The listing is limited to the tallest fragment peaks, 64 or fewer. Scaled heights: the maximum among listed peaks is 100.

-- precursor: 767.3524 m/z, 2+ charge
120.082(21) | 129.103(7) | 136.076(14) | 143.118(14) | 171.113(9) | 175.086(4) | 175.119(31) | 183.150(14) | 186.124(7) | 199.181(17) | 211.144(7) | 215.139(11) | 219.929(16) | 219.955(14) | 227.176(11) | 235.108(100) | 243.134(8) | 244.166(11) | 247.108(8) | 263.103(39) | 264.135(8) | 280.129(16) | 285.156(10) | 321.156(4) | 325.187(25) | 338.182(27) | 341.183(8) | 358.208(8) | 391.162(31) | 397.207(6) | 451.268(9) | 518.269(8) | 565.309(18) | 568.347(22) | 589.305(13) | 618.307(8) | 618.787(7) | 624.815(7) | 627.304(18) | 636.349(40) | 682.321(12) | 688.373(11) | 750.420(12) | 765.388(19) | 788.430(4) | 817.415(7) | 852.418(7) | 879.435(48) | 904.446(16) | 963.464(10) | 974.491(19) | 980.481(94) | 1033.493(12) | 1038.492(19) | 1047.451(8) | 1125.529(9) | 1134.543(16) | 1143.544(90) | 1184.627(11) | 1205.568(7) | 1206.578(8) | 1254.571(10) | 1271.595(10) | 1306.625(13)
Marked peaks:
- 120.08: immonium F
- 136.08: immonium Y
- 175.12: y1
- 235.11: a2
- 263.10: b2
- 321.16: y2-NH3
- 338.18: y2
- 391.16: b3
- 451.27: y3
- 565.31: y4
- 627.30: y10-H2O++
- 636.35: y5
- 765.39: y6
- 879.44: y7
- 963.46: y8-NH3
- 980.48: y8
- 1125.53: y9-H2O
- 1143.54: y9
- 1254.57: y10-NH3
- 1271.60: y10
Interpretation: DFQYTNEANIYR
Estimated confidence: very high
Mass error: +0.4 ppm
Share of listed intensity explained: 57%
Cleavages seen: 10 of 11
Measured neutral mass: 1532.690 Da

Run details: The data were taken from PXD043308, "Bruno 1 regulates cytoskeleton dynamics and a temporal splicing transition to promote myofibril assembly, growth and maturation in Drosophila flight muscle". Sample: Drosophila melanogaster. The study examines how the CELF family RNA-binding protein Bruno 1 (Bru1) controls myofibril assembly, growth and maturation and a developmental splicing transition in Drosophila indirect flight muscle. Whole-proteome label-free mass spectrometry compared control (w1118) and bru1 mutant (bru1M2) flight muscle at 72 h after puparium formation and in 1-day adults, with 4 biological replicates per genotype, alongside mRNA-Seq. Cleavage enzyme: trypsin. Tandem mass spectra were obtained on Q Exactive HF by means of HCD fragmentation.